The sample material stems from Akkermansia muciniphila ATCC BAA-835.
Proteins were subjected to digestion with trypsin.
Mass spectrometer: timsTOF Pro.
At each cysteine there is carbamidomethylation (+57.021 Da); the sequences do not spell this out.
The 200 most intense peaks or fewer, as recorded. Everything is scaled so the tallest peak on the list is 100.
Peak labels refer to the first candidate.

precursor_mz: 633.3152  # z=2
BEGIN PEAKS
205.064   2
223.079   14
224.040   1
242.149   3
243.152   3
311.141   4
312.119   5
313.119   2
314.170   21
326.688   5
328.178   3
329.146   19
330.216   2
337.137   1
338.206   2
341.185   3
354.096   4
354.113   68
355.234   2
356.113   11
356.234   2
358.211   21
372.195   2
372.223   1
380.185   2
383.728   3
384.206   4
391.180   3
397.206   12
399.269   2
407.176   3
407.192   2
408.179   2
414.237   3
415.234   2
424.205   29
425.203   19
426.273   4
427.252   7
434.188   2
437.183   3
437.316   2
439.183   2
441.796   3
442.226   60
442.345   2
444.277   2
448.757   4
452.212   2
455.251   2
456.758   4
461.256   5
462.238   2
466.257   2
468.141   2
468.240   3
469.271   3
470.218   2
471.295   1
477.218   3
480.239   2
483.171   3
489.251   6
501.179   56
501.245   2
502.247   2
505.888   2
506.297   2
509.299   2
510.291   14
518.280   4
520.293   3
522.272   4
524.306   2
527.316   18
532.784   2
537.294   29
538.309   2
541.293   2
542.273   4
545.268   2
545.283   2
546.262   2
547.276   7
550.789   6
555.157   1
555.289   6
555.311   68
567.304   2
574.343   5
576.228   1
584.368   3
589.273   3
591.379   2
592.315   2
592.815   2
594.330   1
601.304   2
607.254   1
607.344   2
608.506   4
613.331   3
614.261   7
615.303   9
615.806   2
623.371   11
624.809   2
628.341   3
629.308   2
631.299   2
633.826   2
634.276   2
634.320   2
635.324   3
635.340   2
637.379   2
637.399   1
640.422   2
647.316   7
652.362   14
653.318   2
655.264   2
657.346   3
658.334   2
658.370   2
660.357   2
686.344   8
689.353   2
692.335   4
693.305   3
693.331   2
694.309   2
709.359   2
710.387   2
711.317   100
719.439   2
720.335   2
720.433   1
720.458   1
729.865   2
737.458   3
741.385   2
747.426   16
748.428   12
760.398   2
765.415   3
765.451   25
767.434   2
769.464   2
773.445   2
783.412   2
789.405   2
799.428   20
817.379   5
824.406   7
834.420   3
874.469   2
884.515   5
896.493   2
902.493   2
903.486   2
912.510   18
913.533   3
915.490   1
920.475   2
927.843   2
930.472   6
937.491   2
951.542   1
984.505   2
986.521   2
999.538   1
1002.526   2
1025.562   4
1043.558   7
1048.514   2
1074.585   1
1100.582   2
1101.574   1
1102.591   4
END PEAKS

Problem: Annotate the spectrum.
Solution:
| m/z | ion |
|---|---|
| 223.08 | y2 |
| 354.11 | y3 |
| 501.18 | y4 |
| 614.26 | y5 |
| 711.32 | y6 |
| 824.41 | y7 |
| 937.49 | y8 |
| 329.15 | b3 |
| 442.23 | b4 |
| 555.31 | b5 |
| 652.36 | b6 |
| 765.45 | b7 |
| 912.51 | b8 |
| 1043.56 | b9 |
| 1100.58 | b10 |
| 205.06 | y2-H2O |
| 437.18 | y4-CH4SO |
| 483.17 | y4-H2O |
| 647.32 | y6-CH4SO |
| 760.40 | y7-CH4SO |
| 1002.53 | y9-CH4SO |
| 1048.51 | y9-H2O |
| 311.14 | b3-H2O |
| 312.12 | b3-NH3 |
| 425.20 | b4-NH3 |
| 537.29 | b5-H2O |
| 635.34 | b6-NH3 |
| 747.43 | b7-H2O |
| 1025.56 | b9-H2O |
| 527.32 | a5 |
| 884.52 | a8 |
| 624.81 | p-NH3^2 |
| 314.17 | internal AEL |
| 358.21 | internal PIF |
| 427.25 | internal AELL |
| 471.30 | internal LPIF |
| 489.25 | internal PIFM |
| 313.12 | b3-NH3 M+1 |
| 748.43 | b7-H2O M+1 |

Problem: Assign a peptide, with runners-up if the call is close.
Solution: {"QAELLPIFMGM[+15.9949]": "99%"}